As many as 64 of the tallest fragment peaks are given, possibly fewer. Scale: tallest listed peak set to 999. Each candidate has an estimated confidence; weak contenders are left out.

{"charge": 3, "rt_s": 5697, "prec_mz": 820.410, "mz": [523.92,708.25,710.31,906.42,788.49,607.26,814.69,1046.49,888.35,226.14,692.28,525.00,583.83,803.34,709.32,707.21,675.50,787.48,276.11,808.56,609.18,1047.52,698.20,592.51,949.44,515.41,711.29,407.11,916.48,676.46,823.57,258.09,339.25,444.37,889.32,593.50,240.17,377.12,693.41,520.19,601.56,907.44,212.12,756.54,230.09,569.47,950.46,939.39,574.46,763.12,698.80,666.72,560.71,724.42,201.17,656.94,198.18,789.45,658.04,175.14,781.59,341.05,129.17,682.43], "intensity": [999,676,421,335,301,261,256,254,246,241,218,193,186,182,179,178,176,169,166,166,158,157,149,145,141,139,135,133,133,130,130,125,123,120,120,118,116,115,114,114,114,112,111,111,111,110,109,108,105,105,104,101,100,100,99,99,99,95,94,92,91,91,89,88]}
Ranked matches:
1. EQTLHTPVMM[Oxidation]QTPQLTSTIMR (55%)
2. EQTLHTPVM[Oxidation]MQTPQLTSTIMR (40%)
Protein match: Cohesin subunit SA-2 (Stag2, O35638)
Taxon: Mus musculus
Labelled peaks, assuming the first: 523.92 (y(9)^2+) | 708.25 (y(6)) | 710.31 (b(6)) | 906.42 (b(8)) | 607.26 (y(5)) | 1046.49 (y(9)) | 888.35 (b(8)-H2O) | 692.28 (b(6)-H2O) | 583.83 (b(10)-H2O^2+) | 803.34 (y(7)-H2O) | 709.32 (y(6) 13C) | 707.21 (b(12)^2+) | 609.18 (b(5)) | 1047.52 (y(9) 13C) | 949.44 (y(8)) | 711.29 (b(6) 13C) | 258.09 (b(2)) | 889.32 (b(8)-H2O 13C) | 693.41 (b(6)-H2O 13C) | 520.19 (y(4)) | 907.44 (b(8) 13C) | 230.09 (a(2)) | 950.46 (y(8) 13C) | 574.46 (y(10)^2+) | 656.94 (b(11)^2+) | 175.14 (y(1)) | 341.05 (b(3)-H2O)

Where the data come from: Species sampled: Mus musculus. The protease here was trypsin. The fragments were produced by HCD. Fragment masses are of low resolution, good to about 0.5 m/z.